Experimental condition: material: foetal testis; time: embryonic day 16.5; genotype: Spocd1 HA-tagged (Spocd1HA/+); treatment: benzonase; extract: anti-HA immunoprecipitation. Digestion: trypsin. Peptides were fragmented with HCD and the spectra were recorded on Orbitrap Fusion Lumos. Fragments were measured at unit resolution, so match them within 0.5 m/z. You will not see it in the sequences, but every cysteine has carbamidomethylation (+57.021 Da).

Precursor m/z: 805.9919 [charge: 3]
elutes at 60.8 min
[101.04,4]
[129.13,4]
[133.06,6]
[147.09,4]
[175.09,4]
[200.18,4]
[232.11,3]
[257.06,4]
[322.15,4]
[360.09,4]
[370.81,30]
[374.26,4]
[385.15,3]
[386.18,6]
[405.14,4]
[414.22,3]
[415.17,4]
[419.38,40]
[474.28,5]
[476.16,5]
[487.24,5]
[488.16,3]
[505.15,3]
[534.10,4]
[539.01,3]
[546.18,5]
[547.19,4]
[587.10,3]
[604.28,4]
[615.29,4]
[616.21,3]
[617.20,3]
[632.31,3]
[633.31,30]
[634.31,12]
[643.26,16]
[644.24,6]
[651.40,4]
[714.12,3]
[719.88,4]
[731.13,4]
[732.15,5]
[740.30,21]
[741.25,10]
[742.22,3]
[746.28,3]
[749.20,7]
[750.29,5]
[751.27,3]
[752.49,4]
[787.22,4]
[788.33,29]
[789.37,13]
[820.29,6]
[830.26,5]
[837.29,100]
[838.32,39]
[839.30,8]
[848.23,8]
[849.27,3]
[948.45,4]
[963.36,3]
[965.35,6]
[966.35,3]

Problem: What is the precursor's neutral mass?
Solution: Evaluating 3 × (m/z − 1.00728) gives 2414.954 Da.

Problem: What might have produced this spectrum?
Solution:
#1 GSACEEDVDECAQQPPPCGPGR [firm]

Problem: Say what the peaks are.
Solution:
175.09,y1 +R
232.11,y2 +G
386.18,y4 +GP
546.18,y5 +C
643.26,y6 +P
740.30,y7 +P
370.81,y7^2
837.29,y8 +P
419.38,y8^2
965.35,y9 +Q
505.15,b5
749.20,b7 +ED
848.23,b8 +V
963.36,b9 +D
644.24,y6 13C
741.25,y7 13C
838.32,y8 13C
849.27,b8 13C
966.35,y9 13C

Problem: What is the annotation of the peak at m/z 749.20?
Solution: Peak at m/z 749.20, assigned b7: the first 7 residues (GSACEED), charge 1+.

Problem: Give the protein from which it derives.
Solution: Latent-transforming growth factor beta-binding protein 4 (Ltbp4, Q8K4G1), residues 747 to 768.